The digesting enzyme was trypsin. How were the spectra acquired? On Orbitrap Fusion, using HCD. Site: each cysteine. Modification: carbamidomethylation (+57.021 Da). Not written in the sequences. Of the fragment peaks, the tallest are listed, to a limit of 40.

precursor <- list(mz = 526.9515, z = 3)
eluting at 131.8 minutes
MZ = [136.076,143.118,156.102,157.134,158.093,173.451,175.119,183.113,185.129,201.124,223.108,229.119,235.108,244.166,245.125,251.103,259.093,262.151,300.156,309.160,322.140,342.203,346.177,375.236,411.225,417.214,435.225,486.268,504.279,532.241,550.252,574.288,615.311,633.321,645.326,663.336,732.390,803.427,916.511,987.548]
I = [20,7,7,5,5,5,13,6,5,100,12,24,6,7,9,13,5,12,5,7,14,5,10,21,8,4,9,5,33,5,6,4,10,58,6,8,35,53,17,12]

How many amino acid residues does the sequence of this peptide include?
Number of residues: 14.

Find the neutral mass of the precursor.
1577.833 Da, i.e. (m/z − 1.00728) × 3.

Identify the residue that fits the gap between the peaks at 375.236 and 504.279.
It works out to 129.043, which fits glutamate (E) (residue mass 129.043).

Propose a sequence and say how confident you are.
DILSYAIAVEELSR (confidence 0.99)

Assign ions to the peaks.
imm(Y) = 136.08, internal AI-CO = 157.13, y1-NH3 = 158.09, y1 = 175.12, internal AI = 185.13, a2 = 201.12, internal SY-CO = 223.11, b2 = 229.12, internal YA = 235.11, y2-NH3 = 245.13, internal SY = 251.10, internal EE = 259.09, y2 = 262.15, internal AVE = 300.16, internal SYA = 322.14, b3 = 342.20, y3 = 375.24, b4-H2O = 411.23, internal LSYA = 435.23, y4-H2O = 486.27, y4 = 504.28, b5-H2O = 574.29, y5-H2O = 615.31, y5 = 633.32, b6-H2O = 645.33, b6 = 663.34, y6 = 732.39, y7 = 803.43, y8 = 916.51, y9 = 987.55

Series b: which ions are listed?
b2, b3 and b6.